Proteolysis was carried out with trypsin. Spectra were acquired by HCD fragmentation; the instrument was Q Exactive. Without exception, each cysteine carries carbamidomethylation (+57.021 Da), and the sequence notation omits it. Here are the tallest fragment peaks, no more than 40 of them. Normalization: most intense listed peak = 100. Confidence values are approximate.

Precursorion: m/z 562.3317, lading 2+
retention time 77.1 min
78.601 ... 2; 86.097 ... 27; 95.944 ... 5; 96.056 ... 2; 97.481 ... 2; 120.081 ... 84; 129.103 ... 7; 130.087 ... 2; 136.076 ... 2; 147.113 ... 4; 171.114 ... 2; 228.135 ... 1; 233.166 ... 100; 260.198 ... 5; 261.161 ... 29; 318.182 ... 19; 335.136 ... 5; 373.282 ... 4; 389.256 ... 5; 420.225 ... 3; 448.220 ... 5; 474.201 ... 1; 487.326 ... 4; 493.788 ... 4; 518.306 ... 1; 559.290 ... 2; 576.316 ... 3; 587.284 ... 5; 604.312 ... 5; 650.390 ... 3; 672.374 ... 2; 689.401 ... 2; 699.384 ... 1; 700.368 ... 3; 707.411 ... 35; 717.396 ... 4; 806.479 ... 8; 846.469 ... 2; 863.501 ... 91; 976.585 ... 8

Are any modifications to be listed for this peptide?
No.

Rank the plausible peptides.
FLGVGYNILK
Probability: 99%

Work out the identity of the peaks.
147.113 = y1+ | 260.198 = y2+ | 373.282 = y3+ | 487.326 = y4+ | 650.390 = y5+ | 707.411 = y6+ | 806.479 = y7+ | 863.501 = y8+ | 976.585 = y9+ | 261.161 = b2+ | 318.182 = b3+ | 129.103 = y1-H2O+ | 130.087 = y1-NH3+ | 846.469 = y8-NH3+ | 233.166 = a2+ | 171.114 = internal-LG | 228.135 = internal-NI | 335.136 = internal-GYN | 448.220 = internal-GYNI | 86.097 = immonium L/I | 120.081 = immonium F | 136.076 = immonium Y

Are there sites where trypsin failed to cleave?
No.

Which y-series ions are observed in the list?
y1, y2, y3, y4, y5, y6, y7, y8 and y9.